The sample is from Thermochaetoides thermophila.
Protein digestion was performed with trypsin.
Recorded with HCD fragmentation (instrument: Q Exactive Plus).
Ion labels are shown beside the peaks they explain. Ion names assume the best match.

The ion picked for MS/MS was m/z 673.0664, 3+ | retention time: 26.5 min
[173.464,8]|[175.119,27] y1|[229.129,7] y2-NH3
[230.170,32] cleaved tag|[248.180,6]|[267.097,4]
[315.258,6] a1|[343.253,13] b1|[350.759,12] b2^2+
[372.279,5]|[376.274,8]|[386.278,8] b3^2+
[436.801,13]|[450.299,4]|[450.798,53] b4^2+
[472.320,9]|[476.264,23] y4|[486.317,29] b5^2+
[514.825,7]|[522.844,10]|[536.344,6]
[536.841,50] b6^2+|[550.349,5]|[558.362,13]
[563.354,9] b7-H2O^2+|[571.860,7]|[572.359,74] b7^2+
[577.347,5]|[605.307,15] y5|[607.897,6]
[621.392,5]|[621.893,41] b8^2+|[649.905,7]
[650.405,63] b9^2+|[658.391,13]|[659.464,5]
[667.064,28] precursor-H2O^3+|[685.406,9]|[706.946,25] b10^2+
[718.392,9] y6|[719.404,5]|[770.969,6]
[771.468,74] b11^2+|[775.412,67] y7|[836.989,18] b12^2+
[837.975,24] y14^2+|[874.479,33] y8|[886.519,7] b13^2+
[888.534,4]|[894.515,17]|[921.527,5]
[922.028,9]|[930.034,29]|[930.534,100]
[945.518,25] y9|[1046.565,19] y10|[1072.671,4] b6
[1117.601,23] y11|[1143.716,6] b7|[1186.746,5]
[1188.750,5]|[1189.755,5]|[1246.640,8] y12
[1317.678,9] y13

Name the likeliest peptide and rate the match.
[+229.1629]-LK[+229.1629]AEATAVGIEMVAR
Estimated confidence: 99%
Other candidates: nothing close

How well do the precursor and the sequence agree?
Taking 673.0675 as the calculated m/z, the error equals -1.7 ppm.

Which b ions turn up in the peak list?
b1, b2, b3, b4, b5, b6, b7, b8, b9, b10, b11, b12 and b13.

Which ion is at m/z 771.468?
Peak m/z 771.468 -> b11^2+: the first 11 residues (LKAEATAVGIE), charge 2+.

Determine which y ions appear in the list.
y1, y4, y5, y6, y7, y8, y9, y10, y11, y12, y13 and y14.